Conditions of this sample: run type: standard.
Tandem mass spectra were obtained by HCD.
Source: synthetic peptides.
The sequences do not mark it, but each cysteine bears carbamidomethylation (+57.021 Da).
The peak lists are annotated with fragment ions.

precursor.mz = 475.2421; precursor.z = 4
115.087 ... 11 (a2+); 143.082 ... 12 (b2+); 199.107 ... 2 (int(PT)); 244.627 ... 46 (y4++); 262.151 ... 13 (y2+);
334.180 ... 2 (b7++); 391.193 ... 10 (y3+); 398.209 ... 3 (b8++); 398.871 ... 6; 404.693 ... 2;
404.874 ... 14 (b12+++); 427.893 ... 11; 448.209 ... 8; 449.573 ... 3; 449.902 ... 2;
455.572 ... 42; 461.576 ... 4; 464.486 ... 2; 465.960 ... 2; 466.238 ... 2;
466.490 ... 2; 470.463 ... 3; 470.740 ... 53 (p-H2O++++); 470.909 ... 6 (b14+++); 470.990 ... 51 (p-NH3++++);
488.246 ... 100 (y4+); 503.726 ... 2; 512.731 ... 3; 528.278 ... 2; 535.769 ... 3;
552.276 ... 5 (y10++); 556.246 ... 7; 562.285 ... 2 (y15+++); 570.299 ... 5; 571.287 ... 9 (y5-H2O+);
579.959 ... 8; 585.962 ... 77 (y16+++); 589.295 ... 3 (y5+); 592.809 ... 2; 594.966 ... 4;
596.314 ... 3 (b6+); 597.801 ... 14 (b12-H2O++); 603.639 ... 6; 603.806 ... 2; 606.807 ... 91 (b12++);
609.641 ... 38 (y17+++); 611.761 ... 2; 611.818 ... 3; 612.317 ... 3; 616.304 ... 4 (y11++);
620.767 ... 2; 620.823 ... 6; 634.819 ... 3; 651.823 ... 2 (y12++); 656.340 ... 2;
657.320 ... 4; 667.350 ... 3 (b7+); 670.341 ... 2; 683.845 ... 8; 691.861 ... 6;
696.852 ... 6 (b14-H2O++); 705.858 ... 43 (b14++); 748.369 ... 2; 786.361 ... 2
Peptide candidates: {"AAARPEAQSRSSPTPESR": "99%"}
PTMs: none | Theoretical neutral mass: 1896.9402 Da | Share of listed intensity explained: 78%